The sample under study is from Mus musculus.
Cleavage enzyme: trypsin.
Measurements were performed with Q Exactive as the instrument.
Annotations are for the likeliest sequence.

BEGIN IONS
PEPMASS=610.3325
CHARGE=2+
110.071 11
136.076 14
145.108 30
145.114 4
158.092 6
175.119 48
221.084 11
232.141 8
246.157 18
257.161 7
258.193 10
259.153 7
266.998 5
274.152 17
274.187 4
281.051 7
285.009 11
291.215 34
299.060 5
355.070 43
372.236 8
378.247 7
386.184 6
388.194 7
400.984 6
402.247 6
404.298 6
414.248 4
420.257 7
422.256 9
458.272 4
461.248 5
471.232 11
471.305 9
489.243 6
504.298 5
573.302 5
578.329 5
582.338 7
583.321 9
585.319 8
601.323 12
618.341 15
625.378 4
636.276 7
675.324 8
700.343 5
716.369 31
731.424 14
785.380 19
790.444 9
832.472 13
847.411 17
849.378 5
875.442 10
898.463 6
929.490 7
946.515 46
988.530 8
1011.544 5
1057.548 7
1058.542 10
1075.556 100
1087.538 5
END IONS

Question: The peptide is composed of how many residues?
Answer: Its length is 9 residues.

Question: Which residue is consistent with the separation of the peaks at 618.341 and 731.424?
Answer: Between the peaks lies a gap of 113.083, matching leucine or isoleucine (L/I), for which the residue mass is 113.084.

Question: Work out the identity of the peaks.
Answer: 145.108: intact tag; 158.092: y1-NH3; 175.119: y1; 246.157: a1; 257.161: y2-NH3; 274.152: b1; 274.187: y2; 388.194: b2; 461.248: a3; 471.232: b3-H2O; 489.243: b3; 504.298: y4; 601.323: precursor-H2O²⁺; 618.341: y5; 716.369: b5; 731.424: y6; 832.472: y7; 847.411: b6; 929.490: y8-NH3; 946.515: y8

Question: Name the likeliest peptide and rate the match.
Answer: [+144.1021]-ENTLNMVVR
Confidence: 99%
Other candidates: none close

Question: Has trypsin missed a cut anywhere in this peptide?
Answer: Missed cleavages: none.

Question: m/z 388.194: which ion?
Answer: Assignment for m/z 388.194: b2, i.e. the first 2 residues (EN), charge 1+.

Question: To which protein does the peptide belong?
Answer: Serine protease HTRA1 (Htra1, Q9R118), residues 455 to 463.